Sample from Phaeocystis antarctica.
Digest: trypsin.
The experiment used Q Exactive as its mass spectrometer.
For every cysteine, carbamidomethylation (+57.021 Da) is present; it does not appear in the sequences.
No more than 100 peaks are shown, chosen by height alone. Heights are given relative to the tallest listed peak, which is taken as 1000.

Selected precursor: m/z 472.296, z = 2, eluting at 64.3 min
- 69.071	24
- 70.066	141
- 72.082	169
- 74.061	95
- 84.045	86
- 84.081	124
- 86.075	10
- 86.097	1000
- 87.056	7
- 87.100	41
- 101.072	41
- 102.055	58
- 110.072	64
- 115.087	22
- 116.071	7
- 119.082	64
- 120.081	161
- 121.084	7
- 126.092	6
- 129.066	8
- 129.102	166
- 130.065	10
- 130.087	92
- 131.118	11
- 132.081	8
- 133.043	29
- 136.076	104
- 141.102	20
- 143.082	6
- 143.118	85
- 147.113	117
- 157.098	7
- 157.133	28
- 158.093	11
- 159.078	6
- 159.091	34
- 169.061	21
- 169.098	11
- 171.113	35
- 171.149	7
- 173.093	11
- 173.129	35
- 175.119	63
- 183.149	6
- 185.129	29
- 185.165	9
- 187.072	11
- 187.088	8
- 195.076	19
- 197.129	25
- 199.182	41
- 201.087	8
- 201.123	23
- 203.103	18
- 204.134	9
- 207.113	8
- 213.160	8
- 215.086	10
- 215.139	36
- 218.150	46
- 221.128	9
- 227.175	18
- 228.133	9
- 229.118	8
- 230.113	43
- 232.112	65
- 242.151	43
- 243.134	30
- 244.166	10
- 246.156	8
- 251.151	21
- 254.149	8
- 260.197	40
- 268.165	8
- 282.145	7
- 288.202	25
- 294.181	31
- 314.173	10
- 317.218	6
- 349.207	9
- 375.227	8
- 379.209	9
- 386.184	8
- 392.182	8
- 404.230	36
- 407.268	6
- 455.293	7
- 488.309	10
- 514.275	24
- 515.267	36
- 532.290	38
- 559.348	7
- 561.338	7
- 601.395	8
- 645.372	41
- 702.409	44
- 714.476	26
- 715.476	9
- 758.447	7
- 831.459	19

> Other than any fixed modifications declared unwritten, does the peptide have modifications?
No.

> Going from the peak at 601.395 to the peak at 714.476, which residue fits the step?
The match is leucine or isoleucine (L/I): gap 113.081, residue mass 113.084.

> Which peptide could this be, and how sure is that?
TQLILDLK
Chance of being right: 0.95

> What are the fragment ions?
y1: 147.113
y2: 260.197
y3: 375.227
y4: 488.309
y5: 601.395
y6: 714.476
b2: 230.113
y1-H2O: 129.102
y1-NH3: 130.087
a1: 74.061
immonium Q-NH3: 84.045
immonium K-NH3: 84.081
immonium L/I: 86.097
immonium Q: 101.072
immonium L/I iso1: 87.100
y6 iso1: 715.476